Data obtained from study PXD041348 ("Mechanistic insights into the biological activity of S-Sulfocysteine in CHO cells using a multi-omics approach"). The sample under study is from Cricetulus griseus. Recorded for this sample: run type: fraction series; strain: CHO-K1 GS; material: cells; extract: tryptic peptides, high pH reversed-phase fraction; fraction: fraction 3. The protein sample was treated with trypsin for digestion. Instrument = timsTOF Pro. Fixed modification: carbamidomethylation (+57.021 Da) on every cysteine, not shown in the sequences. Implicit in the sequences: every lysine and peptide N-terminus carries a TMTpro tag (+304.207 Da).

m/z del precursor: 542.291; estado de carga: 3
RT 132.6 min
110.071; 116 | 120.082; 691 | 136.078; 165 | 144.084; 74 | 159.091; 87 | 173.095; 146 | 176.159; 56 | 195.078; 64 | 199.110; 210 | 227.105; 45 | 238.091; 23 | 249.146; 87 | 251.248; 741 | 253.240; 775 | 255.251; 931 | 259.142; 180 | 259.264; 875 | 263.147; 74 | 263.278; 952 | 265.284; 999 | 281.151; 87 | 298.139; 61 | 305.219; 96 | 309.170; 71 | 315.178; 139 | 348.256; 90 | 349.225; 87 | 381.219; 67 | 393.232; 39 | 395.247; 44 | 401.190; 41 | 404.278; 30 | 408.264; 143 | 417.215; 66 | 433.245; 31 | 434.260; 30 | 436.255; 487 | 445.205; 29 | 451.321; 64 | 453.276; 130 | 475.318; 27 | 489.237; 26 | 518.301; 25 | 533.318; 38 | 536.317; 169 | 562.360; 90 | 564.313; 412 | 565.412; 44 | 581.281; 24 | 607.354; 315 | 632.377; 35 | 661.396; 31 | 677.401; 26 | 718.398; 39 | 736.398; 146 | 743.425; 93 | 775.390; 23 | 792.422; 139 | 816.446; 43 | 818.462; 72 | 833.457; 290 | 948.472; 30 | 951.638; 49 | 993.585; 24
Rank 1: MQIDPEAFITR
Conf.: near certain
Runners-up: none
Mods: only the fixed ones
Elemental formula: C66[13C]7H118N16[15N]2O21S
Monoisotopic mass: 1623.8615 Da
Share of listed intensity explained: 29%
Backbone bonds with an ion: 7 of 10
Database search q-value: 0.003
Observed mass: 1623.851 Da
Order not fixed by the main ion series: F8-R11
Explained peaks: 120.082: imm(F), 259.142: y2-NH3, 298.139: int(PEA), 408.264: a1, 433.245: int(AFIT), 436.255: b1, 445.205: int(PEAF), 518.301: y4-H2O, 536.317: y4, 564.313: b2, 607.354: y5, 677.401: b3, 718.398: y6-H2O, 736.398: y6, 775.390: b4-NH3, 792.422: b4, 833.457: y7, 948.472: y8